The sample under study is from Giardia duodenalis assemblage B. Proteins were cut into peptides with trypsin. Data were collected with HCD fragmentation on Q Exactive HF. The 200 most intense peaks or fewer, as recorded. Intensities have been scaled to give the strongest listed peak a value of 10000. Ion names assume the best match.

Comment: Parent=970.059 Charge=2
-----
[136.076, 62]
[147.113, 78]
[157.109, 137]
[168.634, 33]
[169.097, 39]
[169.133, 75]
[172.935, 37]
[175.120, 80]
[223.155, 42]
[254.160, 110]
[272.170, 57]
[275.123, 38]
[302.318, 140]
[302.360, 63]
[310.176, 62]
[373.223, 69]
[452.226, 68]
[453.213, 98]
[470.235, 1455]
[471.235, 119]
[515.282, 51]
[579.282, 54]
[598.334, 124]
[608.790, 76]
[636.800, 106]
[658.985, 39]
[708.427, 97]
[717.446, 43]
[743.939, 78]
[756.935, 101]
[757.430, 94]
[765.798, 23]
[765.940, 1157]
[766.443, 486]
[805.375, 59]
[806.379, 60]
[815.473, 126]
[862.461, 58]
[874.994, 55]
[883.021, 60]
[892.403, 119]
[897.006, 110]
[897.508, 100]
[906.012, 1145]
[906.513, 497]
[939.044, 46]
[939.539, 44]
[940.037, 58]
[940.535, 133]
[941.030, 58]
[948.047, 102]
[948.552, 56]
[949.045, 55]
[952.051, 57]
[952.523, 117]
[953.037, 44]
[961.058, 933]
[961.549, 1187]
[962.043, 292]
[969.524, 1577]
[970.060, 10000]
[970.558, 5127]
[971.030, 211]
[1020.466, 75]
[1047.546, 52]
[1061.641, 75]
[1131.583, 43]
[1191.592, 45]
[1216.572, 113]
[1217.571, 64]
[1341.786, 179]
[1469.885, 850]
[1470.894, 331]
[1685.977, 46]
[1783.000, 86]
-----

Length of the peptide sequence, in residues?
Peptide length = 16 residues.

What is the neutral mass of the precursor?
1938.103 Da, which is the difference m/z − 1.00728 multiplied by 2.

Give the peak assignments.
147.11 = y1 +K; 310.18 = y2 +Y; 862.46 = y7; 1341.79 = y11; 1469.89 = y12 +K; 1783.00 = y15 +PTD; 254.16 = b2 +RP; 470.24 = b4 +TD; 598.33 = b5 +K; 708.43 = b12²⁺; 765.94 = b13²⁺ +D; 815.47 = b14²⁺ +V; 897.01 = b15²⁺ +Y; 452.23 = b4-H2O; 453.21 = b4-NH3; 756.94 = b13-H2O²⁺; 961.06 = precursor-H2O²⁺; 970.06 = precursor²⁺; 136.08 = Imm-Y; 471.24 = b4 iso1; 766.44 = b13²⁺ iso1; 897.51 = b15²⁺ iso1; 970.56 = precursor²⁺ iso1; 1470.89 = y12 iso1

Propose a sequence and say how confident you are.
RPTDKPLRLPIQDVYK
Assignment confidence: firm

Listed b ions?
b2, b4, b5, b12, b13, b14 and b15.